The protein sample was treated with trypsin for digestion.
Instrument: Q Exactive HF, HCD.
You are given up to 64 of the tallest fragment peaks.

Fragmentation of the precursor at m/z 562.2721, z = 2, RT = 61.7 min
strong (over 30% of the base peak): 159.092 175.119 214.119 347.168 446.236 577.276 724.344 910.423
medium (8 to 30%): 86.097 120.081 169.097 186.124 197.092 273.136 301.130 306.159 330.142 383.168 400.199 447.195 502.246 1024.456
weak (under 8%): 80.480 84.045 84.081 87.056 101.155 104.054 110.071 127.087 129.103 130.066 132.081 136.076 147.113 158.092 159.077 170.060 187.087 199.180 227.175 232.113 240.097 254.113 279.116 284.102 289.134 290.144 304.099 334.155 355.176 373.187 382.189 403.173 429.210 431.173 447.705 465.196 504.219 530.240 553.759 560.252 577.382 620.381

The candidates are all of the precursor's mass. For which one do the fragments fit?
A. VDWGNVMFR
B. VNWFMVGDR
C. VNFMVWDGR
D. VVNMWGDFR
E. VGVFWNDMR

VNWFMVGDR, option B.

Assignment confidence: 99%
Peak assignments:
- imm(N), 87.056
- imm(M), 104.054
- imm(F), 120.081
- y1-NH3, 158.092
- imm(W), 159.092
- y1, 175.119
- a2, 186.124
- b2-NH3, 197.092
- b2, 214.119
- internal NW-CO, 273.136
- internal FM, 279.116
- y2, 290.144
- internal NW, 301.130
- internal WF-CO, 306.159
- y3-NH3, 330.142
- internal WF, 334.155
- y3, 347.168
- b3-H2O, 382.189
- b3-NH3, 383.168
- b3, 400.199
- y4-NH3, 429.210
- y4, 446.236
- internal WFM, 465.196
- y8-NH3++, 504.219
- b4-NH3, 530.240
- prec-NH3++, 553.759
- y5-NH3, 560.252
- y5, 577.276
- y6, 724.344
- y7, 910.423